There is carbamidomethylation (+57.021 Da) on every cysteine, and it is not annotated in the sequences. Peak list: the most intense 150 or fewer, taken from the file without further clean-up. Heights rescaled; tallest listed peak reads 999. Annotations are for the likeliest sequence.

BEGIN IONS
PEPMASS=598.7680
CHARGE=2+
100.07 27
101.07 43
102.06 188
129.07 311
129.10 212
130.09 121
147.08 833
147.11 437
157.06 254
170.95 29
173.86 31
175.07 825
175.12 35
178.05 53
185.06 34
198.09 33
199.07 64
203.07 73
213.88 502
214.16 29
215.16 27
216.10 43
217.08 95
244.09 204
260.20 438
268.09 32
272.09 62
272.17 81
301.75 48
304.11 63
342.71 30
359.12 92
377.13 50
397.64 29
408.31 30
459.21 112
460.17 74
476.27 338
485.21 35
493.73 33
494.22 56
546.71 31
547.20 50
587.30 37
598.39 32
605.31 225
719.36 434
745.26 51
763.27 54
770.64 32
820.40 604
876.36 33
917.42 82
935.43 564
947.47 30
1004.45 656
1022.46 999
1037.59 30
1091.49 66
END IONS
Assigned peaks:
y1 +K: 147.11
y2 +I: 260.20
y4 +SE: 476.27
y5 +E: 605.31
y6 +N: 719.36
y7 +T: 820.40
y8 +D: 935.43
y9 +S: 1022.46
b2 +SS: 175.07
b4 +SD: 377.13
y1-H2O: 129.10
y1-NH3: 130.09
y5-H2O: 587.30
y8-H2O: 917.42
y8-H2O^2+: 459.21
y9-H2O: 1004.45
y10-H2O: 1091.49
b2-H2O: 157.06
b3-H2O: 244.09
b4-H2O: 359.12
b5-H2O: 460.17
a2: 147.08
internal SD-H2O: 185.06
internal TN-H2O: 198.09
internal DT-H2O: 199.07
internal SD: 203.07
internal TN: 216.10
internal DT: 217.08
internal SDT: 304.11
imm(E): 102.06
Sequences that fit:
1. SSSDTNESEIK (99%)
Mods: none | Theoretical neutral mass: 1195.5204 Da | Precursor mass error: +0.8 ppm | Share of listed intensity explained: 82% | Bonds covered: 8 of 10 | Source protein: Ribonucleoside-diphosphate reductase subunit M2 B (RRM2B, Q7LG56) | Neutral mass: 1195.521 Da

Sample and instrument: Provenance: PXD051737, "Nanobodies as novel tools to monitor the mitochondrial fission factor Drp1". Organism(s): Homo sapiens. Sample conditions: strain: U2OS; material: cell lysate pull-down (bound fraction); extract: nanotrap immunoprecipitation. The protease used was trypsin. Data acquired on Q Exactive HF. The software merged each recognised isotope cluster into one peak at charge 1.